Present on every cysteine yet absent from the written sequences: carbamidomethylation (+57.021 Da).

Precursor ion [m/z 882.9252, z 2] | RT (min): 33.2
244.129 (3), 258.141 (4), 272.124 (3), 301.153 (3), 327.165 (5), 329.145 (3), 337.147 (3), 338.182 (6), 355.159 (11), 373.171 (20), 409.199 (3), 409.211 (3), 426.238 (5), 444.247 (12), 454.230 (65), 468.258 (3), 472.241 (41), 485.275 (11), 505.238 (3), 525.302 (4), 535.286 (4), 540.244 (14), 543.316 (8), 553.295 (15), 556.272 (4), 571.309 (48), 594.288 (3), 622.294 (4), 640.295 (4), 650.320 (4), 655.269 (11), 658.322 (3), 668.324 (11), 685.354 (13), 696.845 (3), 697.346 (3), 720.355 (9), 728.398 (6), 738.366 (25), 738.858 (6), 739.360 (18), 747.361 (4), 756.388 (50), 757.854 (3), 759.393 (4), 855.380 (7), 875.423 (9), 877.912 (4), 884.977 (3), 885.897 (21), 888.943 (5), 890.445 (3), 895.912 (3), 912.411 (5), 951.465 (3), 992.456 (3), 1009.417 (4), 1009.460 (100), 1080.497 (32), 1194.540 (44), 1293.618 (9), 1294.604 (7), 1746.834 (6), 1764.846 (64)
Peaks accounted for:
* 244.129 = a3
* 272.124 = b3
* 327.165 = int. APGT
* 338.182 = y2
* 355.159 = b4-H2O
* 373.171 = b4
* 444.247 = a5
* 454.230 = b5-H2O
* 472.241 = b5
* 505.238 = y9^2+
* 540.244 = y4
* 543.316 = a6
* 553.295 = b6-H2O
* 571.309 = b6
* 655.269 = y5
* 668.324 = b7-NH3
* 685.354 = b7
* 696.845 = y13^2+
* 697.346 = y13^2+ isotope
* 728.398 = a8
* 738.858 = y14-NH3^2+
* 739.360 = b8-NH3
* 747.361 = y14^2+
* 756.388 = b8
* 855.380 = y7
* 912.411 = y8
* 1009.460 = y9
* 1080.497 = y10
* 1194.540 = y11
* 1293.618 = y12
* 1764.846 = p
Candidates:
- N(deam)GVTVVNAPGTVDSDYR: near certain, 99%
Modified residues: deamidation on N1
Molecular formula: C74H117N21O29
Calculated mass: 1763.8326 Da
Precursor error: +1.8 ppm
Bond coverage: 11 of 16
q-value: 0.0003
Protein: Deoxyuridine 5'-triphosphate nucleotidohydrolase (dut, B8GVZ0)
Position in protein: 82-98
Protein's organism: Caulobacter vibrioides

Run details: The biological source of the sample is Caulobacter vibrioides NA1000. Proteolysis was carried out with trypsin. Acquisition was done on timsTOF Pro.